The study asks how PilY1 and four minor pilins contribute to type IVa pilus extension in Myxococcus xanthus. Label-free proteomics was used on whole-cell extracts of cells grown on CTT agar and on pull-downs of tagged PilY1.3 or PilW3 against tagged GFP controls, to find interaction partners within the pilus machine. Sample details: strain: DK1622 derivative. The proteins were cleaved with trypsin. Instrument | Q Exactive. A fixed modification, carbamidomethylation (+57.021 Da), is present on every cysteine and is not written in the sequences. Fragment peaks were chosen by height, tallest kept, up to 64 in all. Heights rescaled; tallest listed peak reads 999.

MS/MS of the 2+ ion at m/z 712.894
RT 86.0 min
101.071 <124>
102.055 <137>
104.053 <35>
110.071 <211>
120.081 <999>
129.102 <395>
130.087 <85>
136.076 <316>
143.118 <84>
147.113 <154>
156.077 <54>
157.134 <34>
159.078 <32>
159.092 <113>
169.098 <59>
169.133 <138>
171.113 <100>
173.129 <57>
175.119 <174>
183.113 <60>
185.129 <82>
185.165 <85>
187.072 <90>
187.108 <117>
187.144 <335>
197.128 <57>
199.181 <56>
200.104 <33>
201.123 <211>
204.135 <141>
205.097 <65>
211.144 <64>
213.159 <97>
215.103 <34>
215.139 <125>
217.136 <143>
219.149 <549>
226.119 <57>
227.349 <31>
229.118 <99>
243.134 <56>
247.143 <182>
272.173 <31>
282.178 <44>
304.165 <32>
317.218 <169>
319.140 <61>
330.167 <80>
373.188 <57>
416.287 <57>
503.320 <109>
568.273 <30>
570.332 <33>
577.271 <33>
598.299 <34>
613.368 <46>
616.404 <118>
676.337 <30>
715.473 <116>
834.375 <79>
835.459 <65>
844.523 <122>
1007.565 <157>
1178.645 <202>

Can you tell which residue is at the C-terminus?
Lysine, written K.

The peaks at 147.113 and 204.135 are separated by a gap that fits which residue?
The peaks are 57.022 apart, matching glycine (G) with residue mass 57.021.

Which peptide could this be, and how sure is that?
{"VFGNYEVLSVLGK": 0.99}

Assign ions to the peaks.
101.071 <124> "none"
102.055 <137> "Imm-E"
104.053 <35> "none"
110.071 <211> "none"
120.081 <999> "Imm-F"
129.102 <395> "y1-H2O"
130.087 <85> "y1-NH3"
136.076 <316> "Imm-Y"
143.118 <84> "int. LG-CO"
147.113 <154> "y1"
156.077 <54> "none"
157.134 <34> "none"
159.078 <32> "none"
159.092 <113> "none"
169.098 <59> "none"
169.133 <138> "none"
171.113 <100> "int. LG"
173.129 <57> "int. LS-CO"
175.119 <174> "none"
183.113 <60> "int. LS-H2O"
185.129 <82> "none"
185.165 <85> "int. VL-CO"
187.072 <90> "none"
187.108 <117> "y2-NH3"
187.144 <335> "none"
197.128 <57> "none"
199.181 <56> "none"
200.104 <33> "none"
201.123 <211> "int. LS"
204.135 <141> "y2"
205.097 <65> "int. FG"
211.144 <64> "none"
213.159 <97> "int. VL"
215.103 <34> "none"
215.139 <125> "none"
217.136 <143> "none"
219.149 <549> "a2"
226.119 <57> "none"
227.349 <31> "none"
229.118 <99> "int. EV"
243.134 <56> "none"
247.143 <182> "b2"
272.173 <31> "none"
282.178 <44> "none"
304.165 <32> "b3"
317.218 <169> "y3"
319.140 <61> "int. FGN"
330.167 <80> "none"
373.188 <57> "none"
416.287 <57> "y4"
503.320 <109> "y5"
568.273 <30> "none"
570.332 <33> "none"
577.271 <33> "none"
598.299 <34> "none"
613.368 <46> "none"
616.404 <118> "y6"
676.337 <30> "none"
715.473 <116> "y7"
834.375 <79> "none"
835.459 <65> "none"
844.523 <122> "y8"
1007.565 <157> "none"
1178.645 <202> "y11"